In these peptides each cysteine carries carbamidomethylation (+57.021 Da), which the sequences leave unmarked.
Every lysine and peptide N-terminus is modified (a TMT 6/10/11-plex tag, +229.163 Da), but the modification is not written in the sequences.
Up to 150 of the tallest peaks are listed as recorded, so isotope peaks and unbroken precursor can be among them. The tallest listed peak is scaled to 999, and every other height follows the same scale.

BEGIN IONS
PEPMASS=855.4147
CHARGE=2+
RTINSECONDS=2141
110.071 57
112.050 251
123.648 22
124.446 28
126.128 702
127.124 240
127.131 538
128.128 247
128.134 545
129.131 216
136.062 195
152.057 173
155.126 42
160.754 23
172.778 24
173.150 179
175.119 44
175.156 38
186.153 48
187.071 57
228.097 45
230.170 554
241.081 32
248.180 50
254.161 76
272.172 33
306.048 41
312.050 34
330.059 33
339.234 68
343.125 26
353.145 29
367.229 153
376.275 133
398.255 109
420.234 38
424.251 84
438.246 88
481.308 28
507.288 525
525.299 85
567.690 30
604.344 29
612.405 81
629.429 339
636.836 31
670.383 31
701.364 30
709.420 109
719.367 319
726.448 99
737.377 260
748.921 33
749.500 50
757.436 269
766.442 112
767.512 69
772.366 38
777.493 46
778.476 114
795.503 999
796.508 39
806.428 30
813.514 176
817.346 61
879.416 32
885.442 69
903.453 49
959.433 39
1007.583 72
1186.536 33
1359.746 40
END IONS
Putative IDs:
1. HGT[Phospho]PDPS[Phospho]PRK, 0.99
Formula: C62[13C]8H116N18[15N]2O25P2
Error: +2.6 ppm
Bonds covered: 5 of 9
Protein match: BUD13 homolog (BUD13, Q9BRD0)
Order not fixed by the main ion series: T3-D5, P6-S7, P8-R9
Peak assignments: 376.275 [y1]; 629.429 [y3]; 367.229 [b1]; 424.251 [b2]; 817.346 [b5]; 612.405 [y3-17]; 795.503 [y5-98]; 398.255 [y5-98^2]; 1007.583 [y7-98]; 507.288 [b3-98]; 604.344 [b4-98]; 719.367 [b5-98]; 339.234 [a1]; 806.428 [parent-98^2]; 254.161 [internal PR]; 110.071 [H immonium]; 230.170 [cleaved tag]; 126.128 [reporter]; 127.124 [reporter]; 127.131 [reporter]; 128.128 [reporter]; 128.134 [reporter]; 129.131 [reporter]; 796.508 [y5-98 iso1]

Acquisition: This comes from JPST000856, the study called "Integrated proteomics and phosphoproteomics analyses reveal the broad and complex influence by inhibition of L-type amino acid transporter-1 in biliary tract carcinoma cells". The sample under study is from Homo sapiens. Experimental condition: strain: HuCCT1; material: biliary tract cancer cells; extract: IMAC phosphopeptide enrichment. Digested with trypsin. Instrument: Q Exactive.